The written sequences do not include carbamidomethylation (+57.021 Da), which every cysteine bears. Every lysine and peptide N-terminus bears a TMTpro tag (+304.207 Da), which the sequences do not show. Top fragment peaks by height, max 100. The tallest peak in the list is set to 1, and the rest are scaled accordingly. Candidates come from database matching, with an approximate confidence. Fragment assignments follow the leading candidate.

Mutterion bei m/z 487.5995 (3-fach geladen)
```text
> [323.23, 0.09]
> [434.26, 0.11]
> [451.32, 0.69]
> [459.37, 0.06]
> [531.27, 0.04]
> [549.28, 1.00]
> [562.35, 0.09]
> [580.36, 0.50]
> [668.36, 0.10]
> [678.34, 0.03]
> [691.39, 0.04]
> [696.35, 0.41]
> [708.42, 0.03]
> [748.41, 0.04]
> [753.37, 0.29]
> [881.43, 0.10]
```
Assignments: 434.26 (b1), 451.32 (y1), 531.27 (b2-H2O), 549.28 (b2), 562.35 (y2-H2O), 580.36 (y2), 668.36 (a3), 678.34 (b3-H2O), 691.39 (y3-NH3), 696.35 (b3), 708.42 (y3), 748.41 (y4-NH3), 753.37 (b4), 881.43 (b5)
Possible identities:
1) EDFGQEK (confidence 99%)
PTMs: only the fixed ones
Calculated monoisotopic mass: 1459.7804 Da
Precursor mass error: -2.6 ppm
Share of listed intensity explained: 96%
Backbone bonds with an ion: 6 of 6
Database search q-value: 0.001
Protein: Microtubule-associated protein 1B (MAP1B, P46821)
Position in protein: 1470-1476
Order not shown by the fragments: none

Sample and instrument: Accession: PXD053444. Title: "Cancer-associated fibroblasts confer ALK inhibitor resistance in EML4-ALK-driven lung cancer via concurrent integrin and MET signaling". Source organism: Homo sapiens. Protein cleavage by trypsin. Instrument | Q Exactive.